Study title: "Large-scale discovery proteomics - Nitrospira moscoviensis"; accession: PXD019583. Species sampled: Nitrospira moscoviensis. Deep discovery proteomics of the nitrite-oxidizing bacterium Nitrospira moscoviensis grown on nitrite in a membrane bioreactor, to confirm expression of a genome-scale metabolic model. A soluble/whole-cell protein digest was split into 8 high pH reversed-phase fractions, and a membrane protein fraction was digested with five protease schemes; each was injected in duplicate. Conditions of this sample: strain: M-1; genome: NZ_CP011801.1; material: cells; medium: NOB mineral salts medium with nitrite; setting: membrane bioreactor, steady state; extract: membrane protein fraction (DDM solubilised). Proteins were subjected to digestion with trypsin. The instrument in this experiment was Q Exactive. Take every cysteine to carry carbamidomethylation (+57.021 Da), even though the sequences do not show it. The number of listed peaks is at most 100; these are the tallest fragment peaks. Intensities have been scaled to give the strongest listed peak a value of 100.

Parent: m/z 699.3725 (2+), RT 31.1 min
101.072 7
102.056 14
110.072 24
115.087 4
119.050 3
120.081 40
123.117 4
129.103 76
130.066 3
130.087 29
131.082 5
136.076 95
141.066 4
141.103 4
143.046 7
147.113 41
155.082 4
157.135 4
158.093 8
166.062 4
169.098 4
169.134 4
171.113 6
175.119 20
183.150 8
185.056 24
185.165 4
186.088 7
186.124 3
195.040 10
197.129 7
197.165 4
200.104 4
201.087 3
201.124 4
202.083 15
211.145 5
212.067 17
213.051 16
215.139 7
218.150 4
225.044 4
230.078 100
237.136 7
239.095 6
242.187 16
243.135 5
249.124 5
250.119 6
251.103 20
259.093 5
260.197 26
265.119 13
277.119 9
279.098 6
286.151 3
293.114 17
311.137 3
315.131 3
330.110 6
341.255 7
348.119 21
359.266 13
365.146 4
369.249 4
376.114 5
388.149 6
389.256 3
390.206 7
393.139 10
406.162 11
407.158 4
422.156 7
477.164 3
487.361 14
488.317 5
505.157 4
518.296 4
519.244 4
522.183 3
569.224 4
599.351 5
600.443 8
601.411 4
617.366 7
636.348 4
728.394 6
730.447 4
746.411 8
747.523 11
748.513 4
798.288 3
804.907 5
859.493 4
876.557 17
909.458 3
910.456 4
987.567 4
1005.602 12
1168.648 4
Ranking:
#1 DNYEEFLKVLK (confidence 0.99)
Formula: C65H100N14O20
Monoisotopic mass: 1396.7238 Da
Share of listed intensity explained: 65%
Bond coverage: 9 of 10
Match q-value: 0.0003
Neutral mass: 1396.730 Da
Residues whose order the peaks leave open: D1-N2
Fragment ions:
147.11  y1
260.20  y2
359.27  y3
487.36  y4
600.44  y5
747.52  y6
876.56  y7
1005.60  y8
1168.65  y9
230.08  b2
393.14  b3
522.18  b4
798.29  b6
129.10  y1-H2O
130.09  y1-NH3
242.19  y2-H2O
341.26  y3-H2O
212.07  b2-H2O
213.05  b2-NH3
376.11  b3-NH3
505.16  b4-NH3
202.08  a2
365.15  a3
249.12  internal-EF-CO
259.09  internal-EE
265.12  internal-YE-CO
277.12  internal-EF
293.11  internal-YE
388.15  internal-EEF-H2O
389.26  internal-FLK
390.21  internal-EFL
406.16  internal-EEF
407.16  internal-NYE
422.16  internal-YEE
518.30  internal-EFLK
519.24  internal-EEFL
569.22  internal-YEEF
102.06  imm. E
120.08  imm. F
136.08  imm. Y